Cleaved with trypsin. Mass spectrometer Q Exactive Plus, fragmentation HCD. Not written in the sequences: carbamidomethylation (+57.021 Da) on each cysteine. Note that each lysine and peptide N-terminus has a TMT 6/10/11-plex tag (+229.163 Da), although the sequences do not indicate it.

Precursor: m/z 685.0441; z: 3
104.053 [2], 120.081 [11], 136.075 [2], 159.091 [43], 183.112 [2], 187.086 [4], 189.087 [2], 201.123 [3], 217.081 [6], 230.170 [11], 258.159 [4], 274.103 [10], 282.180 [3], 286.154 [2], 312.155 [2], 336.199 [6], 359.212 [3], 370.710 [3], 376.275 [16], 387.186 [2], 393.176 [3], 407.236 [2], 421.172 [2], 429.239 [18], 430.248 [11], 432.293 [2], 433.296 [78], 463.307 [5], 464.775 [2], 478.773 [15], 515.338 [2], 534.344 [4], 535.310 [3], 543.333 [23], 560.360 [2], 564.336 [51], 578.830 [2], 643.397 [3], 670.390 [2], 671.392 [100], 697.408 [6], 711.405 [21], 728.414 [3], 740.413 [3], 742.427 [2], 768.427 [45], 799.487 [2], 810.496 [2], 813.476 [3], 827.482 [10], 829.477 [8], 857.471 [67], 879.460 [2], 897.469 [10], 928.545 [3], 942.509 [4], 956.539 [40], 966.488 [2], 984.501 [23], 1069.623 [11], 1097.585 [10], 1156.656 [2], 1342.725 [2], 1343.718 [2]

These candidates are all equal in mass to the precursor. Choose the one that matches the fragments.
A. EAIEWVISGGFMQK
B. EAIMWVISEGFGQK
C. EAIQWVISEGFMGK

C fits best. Totals of matched b and y ions: 4 for A, 4 for B and 17 for C.

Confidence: 99%
Matched peaks:
- y1+, 376.275
- y2+, 433.296
- y3+, 564.336
- y4+, 711.405
- y5+, 768.427
- y6+, 897.469
- y7+, 984.501
- y8+, 1097.585
- b1+, 359.212
- b2+, 430.248
- b3+, 543.333
- b4+, 671.392
- b5+, 857.471
- b6+, 956.539
- b7+, 1069.623
- b8+, 1156.656
- b10+, 1342.725
- y6-H2O+, 879.460
- y7-H2O+, 966.488
- a3+, 515.338
- a4+, 643.397
- a5+, 829.477
- a6+, 928.545
- IS-H2O internal, 183.112
- SE-CO internal, 189.087
- IS internal, 201.123
- SE internal, 217.081
- WV-CO internal, 258.159
- SEG internal, 274.103
- WV internal, 286.154
- ISEG internal, 387.186
- SEGF internal, 421.172
- imm(M), 104.053
- imm(F), 120.081
- imm(W), 159.091
- tag ion, 230.170
- b10+ isotope, 1343.718